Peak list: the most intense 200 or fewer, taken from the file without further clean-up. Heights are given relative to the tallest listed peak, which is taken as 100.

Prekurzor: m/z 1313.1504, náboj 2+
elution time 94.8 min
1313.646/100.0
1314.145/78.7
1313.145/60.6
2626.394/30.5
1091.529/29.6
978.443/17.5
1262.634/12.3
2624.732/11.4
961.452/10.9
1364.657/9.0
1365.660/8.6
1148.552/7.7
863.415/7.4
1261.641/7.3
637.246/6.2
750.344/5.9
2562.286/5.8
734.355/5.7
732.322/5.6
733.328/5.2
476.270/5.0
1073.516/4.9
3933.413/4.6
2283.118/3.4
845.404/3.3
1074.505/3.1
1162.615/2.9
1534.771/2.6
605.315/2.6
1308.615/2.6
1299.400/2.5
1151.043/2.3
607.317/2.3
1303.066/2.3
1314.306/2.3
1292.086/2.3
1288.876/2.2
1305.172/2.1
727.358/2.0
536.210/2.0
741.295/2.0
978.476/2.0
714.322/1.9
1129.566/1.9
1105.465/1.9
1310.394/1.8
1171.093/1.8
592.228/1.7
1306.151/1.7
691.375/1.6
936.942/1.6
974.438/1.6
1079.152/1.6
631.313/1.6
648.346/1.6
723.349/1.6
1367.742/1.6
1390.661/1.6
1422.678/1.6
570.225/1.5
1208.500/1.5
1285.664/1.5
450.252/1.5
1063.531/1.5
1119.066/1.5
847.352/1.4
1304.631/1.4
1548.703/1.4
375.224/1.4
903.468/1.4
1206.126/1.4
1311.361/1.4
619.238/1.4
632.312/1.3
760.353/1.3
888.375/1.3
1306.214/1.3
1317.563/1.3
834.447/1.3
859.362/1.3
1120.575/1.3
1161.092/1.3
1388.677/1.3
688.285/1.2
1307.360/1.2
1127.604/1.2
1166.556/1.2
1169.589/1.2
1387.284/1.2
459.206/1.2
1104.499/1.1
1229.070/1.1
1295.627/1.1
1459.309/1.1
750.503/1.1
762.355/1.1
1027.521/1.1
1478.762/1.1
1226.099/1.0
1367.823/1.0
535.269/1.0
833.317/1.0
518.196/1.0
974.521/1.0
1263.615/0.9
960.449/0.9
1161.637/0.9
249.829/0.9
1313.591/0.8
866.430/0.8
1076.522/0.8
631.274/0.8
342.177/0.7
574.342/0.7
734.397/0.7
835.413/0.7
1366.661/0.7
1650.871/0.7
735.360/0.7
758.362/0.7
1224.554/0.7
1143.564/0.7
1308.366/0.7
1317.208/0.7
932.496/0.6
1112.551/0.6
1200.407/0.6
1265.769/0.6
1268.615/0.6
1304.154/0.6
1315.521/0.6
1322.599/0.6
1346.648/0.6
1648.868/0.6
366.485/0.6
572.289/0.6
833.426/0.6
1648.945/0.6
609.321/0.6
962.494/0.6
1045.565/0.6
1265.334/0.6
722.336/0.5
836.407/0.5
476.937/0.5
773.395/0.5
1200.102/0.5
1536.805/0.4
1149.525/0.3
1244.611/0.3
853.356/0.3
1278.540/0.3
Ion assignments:
y3 375.224
y4 476.270
y5 605.315
y6 734.355
y7 833.426
y10 1166.556
y12 1364.657
y14 1534.771
y19^2 1045.565
y20^2 1119.066
y21^2 1169.589
y23^2 1262.634
b5 536.210
b6 637.246
b7 750.344
b8 863.415
b9 978.443
b10 1091.529
b11 1148.552
b12 1261.641
y10-NH3 1149.525
y12-H2O 1346.648
y21-NH3^2 1161.092
b5-H2O 518.196
b6-H2O 619.238
b7-H2O 732.322
b8-H2O 845.404
b9-H2O 960.449
b10-H2O 1073.516
a7 722.336
a10 1063.531
precursor-H2O^2 1304.154
precursor-NH3^2 1304.631
precursor^2 1313.145
int. VEET 459.206
int. PTGFEV 631.313
int. PTGFEV isotope 632.312
b7-H2O isotope 733.328
y6 isotope 735.360
precursor^2 isotope 1313.646
precursor^2 2nd isotope 1314.145
y12 isotope 1365.660
y12 2nd isotope 1366.661
Proposed peptide: TDATM[Oxidation]TILDIGLPTGFEVEETDLK (confidence 99%)
Elemental formula: C114H185N25O43S
Calculated monoisotopic mass: 2624.2779 Da
Share of listed intensity explained: 68%
Stretches of unproven order: D2-A3, P13-T14, G15-E17, D22-K24

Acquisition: The peptides come from proteins digested with trypsin. Source instrument: timsTOF Pro.